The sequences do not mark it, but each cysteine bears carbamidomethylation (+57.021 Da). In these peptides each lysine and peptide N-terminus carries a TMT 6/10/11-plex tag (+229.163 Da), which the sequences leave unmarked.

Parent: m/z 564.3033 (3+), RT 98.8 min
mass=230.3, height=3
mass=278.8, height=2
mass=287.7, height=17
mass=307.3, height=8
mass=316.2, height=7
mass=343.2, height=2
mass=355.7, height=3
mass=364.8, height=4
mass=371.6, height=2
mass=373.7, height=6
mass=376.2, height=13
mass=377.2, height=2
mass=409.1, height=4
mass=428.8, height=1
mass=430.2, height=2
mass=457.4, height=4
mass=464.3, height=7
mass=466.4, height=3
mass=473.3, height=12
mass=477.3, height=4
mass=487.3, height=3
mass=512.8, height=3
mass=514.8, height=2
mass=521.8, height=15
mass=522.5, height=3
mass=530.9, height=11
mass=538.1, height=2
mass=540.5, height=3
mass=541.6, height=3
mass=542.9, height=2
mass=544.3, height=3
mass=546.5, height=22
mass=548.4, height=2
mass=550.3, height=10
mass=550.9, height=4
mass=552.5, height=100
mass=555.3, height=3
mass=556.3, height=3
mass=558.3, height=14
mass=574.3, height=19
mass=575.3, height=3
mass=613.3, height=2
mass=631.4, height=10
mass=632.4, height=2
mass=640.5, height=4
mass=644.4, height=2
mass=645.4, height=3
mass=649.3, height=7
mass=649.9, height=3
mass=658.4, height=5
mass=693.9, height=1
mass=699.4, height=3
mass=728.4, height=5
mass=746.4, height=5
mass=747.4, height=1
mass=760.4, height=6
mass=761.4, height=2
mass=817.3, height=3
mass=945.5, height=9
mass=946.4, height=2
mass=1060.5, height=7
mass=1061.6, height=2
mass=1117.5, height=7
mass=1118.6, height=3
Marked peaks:
mz,ion
287.7,y(3)^2
316.2,y(4)^2
343.2,b(1)
373.7,y(5)^2
376.2,y(1)
377.2,y(1)+i
430.2,b(2)
466.4,y(7)^2
473.3,b(8)^2
477.3,y(2)
487.3,b(3)
521.8,b(9)-18^2
530.9,b(9)^2
544.3,b(4)
550.3,b(10)-18^2
558.3,p-18^3
574.3,y(3)
575.3,y(3)+i
631.4,y(4)
632.4,y(4)+i
645.4,b(5)
649.3,b(12)-18^2
658.4,b(12)^2
728.4,y(5)-18
746.4,y(5)
747.4,y(5)+i
760.4,b(6)
761.4,b(6)+i
817.3,b(7)
945.5,b(8)
946.4,b(8)+i
1060.5,b(9)
1061.6,b(9)+i
1117.5,b(10)
1118.6,b(10)+i
Ranked matches:
- LSGGTDGQDGPTK - 0.99
Modifications: only the fixed ones; Elemental formula: C65[13C]8H121N17[15N]2O26; Error: -3.5 ppm; Cleavage: one end was not made by the enzyme

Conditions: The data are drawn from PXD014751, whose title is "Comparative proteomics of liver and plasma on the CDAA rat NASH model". The sample originates from Rattus norvegicus. Experimental condition: strain: Han Wistar (RjHan:WI); time: 12 weeks on diet; diet: CDAA and CSAA animals mixed in one TMT plex. Digested with trypsin. Instrument = Orbitrap Fusion Lumos; fragmentation = CID. MS2 resolution: low (0.5 m/z tolerance).